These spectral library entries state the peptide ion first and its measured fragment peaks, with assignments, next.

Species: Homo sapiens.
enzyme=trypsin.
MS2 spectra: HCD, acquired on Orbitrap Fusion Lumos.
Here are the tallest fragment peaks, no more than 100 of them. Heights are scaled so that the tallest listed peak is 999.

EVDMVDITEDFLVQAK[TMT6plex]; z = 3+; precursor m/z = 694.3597
110.071 50
120.072 32
120.080 513 F immonium
136.075 83
155.081 69
159.092 28
171.076 37
175.118 32
178.324 276
183.112 161
183.149 26
185.092 26
185.164 63 int LV-CO
197.128 27 int IT-H2O
201.123 291 a(2)
211.107 111 b(2)-H2O
213.086 29 int TE-H2O
213.158 27 int LV
215.139 30 int IT
217.081 31 int ED-CO
219.080 105 int DM-CO
224.160 40 y(2)²⁺
228.134 78 int VQ
229.118 64 b(2)
230.170 300 whole tag
231.097 74 int TE
235.107 49 int DF-CO
244.093 30
245.077 53 int ED
247.074 70 int DM
248.180 27
263.102 45 int DF
279.184 183
279.677 37 y(3)-NH3²⁺
312.155 27
326.135 230 b(3)-H2O
330.169 50
344.145 207 b(3)
346.130 185
376.191 30
376.276 780 y(1)
381.177 188
392.145 44 int EDF
399.190 37
427.191 28
428.307 37
441.200 28
443.217 27
445.210 28 int VDMV
446.310 31
447.200 39
447.313 980 y(2)
457.173 112 b(4)-H2O
459.216 70
461.171 98 int DMVD
475.184 124 b(4)
491.218 27
499.344 53
508.790 26
528.250 40
531.297 175
546.258 34 a(5)
556.237 124 b(5)-H2O
557.359 93 y(3)-H2O
558.345 296 y(3)-NH3
561.259 31
574.249 148 b(5)
574.361 33
575.263 31
575.371 999 y(3)
588.262 66
606.276 54
627.401 144
639.401 42
657.287 31
657.409 28 y(4)-NH3
666.365 28
671.276 89 b(6)-H2O
673.314 37
674.440 537 y(4)
689.281 122 b(6)
696.425 36
703.295 87
714.433 51
721.305 50
783.455 27
784.362 34 b(7)-H2O
787.520 162 y(5)
802.360 115 b(7)
815.478 45
845.456 28
885.398 32 b(8)-H2O
903.418 28 b(8)
929.524 53
934.597 40 y(6)
1049.630 43 y(7)
1145.590 31
1147.482 65 b(10)
1178.668 26 y(8)
1294.531 25 b(11)
Confidence: 99%

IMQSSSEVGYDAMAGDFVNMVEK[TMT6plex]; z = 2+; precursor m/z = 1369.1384
111.275 44
111.873 38
113.948 38
169.133 132
178.315 275
178.335 776
198.086 142 int QS-H2O
199.071 160 int SE-H2O
204.753 58
216.098 175 int QS
217.081 79 int SE
217.137 227 a(2)
230.170 508 whole tag
244.092 120 int AGD
245.133 83 b(2)
260.106 323 int MQ
285.121 161
286.102 90 int SSE-H2O
304.112 64 int SSE
316.151 91 int SEV
329.126 88 int MQS-H2O
336.121 80 int GYD
337.113 62
347.138 117 int MQS
354.142 75
355.124 161
373.134 171
373.189 277 b(3)
376.229 35
376.276 999 y(1)
391.149 146 int SSSE
403.183 83 int SSEV
415.200 77
435.191 88
442.212 70 b(4)-H2O
446.171 76
460.222 148 b(4)
472.208 75
475.209 69
483.182 90
484.170 85
484.508 64
487.305 99 y(2)-H2O
490.217 131
501.193 100
502.179 127
505.318 898 y(2)
573.254 81
587.258 62
604.388 603 y(3)
616.279 81 b(6)-H2O
617.258 93 b(6)-NH3
618.269 73
650.248 98
718.288 86
735.427 515 y(4)
745.312 84 b(7)-H2O
832.438 83 y(5)-NH3
849.470 897 y(5)
862.371 91
948.535 338 y(6)
1095.602 487 y(7)
1210.634 150 y(8)
1267.649 652 y(9)
1338.688 373 y(10)
1339.689 483 y(10) isotope
1469.720 179 y(11)
1470.740 219
1540.767 159 y(12)
1541.771 173 y(12) isotope
1656.808 75
Confidence: 99%

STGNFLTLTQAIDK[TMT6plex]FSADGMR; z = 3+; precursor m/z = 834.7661
110.071 45
116.070 109
120.080 221 F immonium
136.075 49
143.081 116
161.091 134 a(2)
171.076 95 b(2)-H2O
172.071 80 int GN
175.118 170 y(1)
178.318 109
178.338 109
187.144 120 int LT-CO
189.086 129 b(2)
197.128 44 int LT-H2O
215.138 88 int LT
228.097 127 b(3)-H2O
230.114 72 int TQ
230.170 224 whole tag
233.164 45
234.123 60 int NF-CO
262.118 49 int NF
263.138 38
273.118 101 int TGN
274.118 77
291.137 35
315.130 124
319.140 104 int GNF
325.114 50
342.142 63 b(4)-H2O
343.126 78 b(4)-NH3
360.150 106 b(4)
362.207 42 int FLT
363.181 999 y(3)
376.275 49
387.202 58
428.214 44 int QAID
444.185 51
462.198 129
471.197 59
472.184 75
478.208 35 y(4)
479.221 56
488.248 68
489.208 38 b(5)-H2O
490.196 69 b(5)-NH3
507.220 135 b(5)
516.249 35
549.244 39 y(5)
570.806 489 y(8)²⁺
575.283 74
585.277 34
620.306 54 b(6)
628.320 97 y(9)²⁺
636.275 102 y(6)
684.859 90 y(10)²⁺
703.337 46 b(7)-H2O
720.381 205 y(11)²⁺
775.412 47 y(12)-H2O²⁺
775.901 94 y(12)-NH3²⁺
776.395 97
778.435 66
783.353 81 y(7)
784.402 171 y(12)²⁺
785.424 39
826.427 44 y(13)-NH3²⁺
867.470 40
867.821 38
882.448 35
882.970 50 y(14)-NH3²⁺
891.475 381 y(14)²⁺
893.455 47
920.491 81
932.996 44 y(15)-H2O²⁺
933.487 103 y(15)-NH3²⁺
941.999 559 y(15)²⁺
942.499 918 y(15)²⁺ isotope
983.496 41
986.480 41
990.035 60 y(16)-NH3²⁺
998.541 346 y(16)²⁺
999.042 519 y(16)²⁺ isotope
1006.535 34
1063.567 73 y(17)-NH3²⁺
1072.083 37 y(17)²⁺
1072.572 223
1077.565 59
1140.602 93 y(8)
1157.620 49 y(19)²⁺
1158.104 49
1255.626 121 y(9)
1256.610 51
1306.668 65
1307.695 58
1368.718 58 y(10)
1439.744 41 y(11)
1440.738 62 y(11) isotope
1511.703 36
1512.740 34
1520.815 45
1521.784 43
Confidence: 99%

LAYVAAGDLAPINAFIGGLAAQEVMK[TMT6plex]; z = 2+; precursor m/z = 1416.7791
133.461 39
136.075 202 Y immonium
166.544 46
178.331 999
183.149 98 int PI-CO
185.128 51 b(2)
211.145 73 int PI
230.170 106 whole tag
239.937 51
256.164 90 int LAA
263.140 56 int YV
315.128 80 int AAGD
325.186 163 int PIN
334.175 132 int AYV
348.192 229 b(3)
357.179 89 int QEV
376.276 306 y(1)
396.224 172 int APIN
405.213 166 int AYVA
428.215 186 int AQEV
473.275 101
476.246 70
499.249 116
507.316 242 y(2)
515.310 73
518.296 123 b(5)
543.292 84 int PINAF
589.334 73 b(6)
606.386 179 y(3)
735.428 249 y(4)
761.385 162 b(8)
762.371 66
828.438 60
846.460 73 y(5)-NH3
863.482 193 y(5)
934.522 241 y(6)
1005.556 225 y(7)
1118.660 97 y(8)
1175.657 154 y(9)
1211.547 68
1232.682 465 y(10)
1345.761 90 y(11)
1492.827 109 y(12)
1889.056 70
Confidence: 99%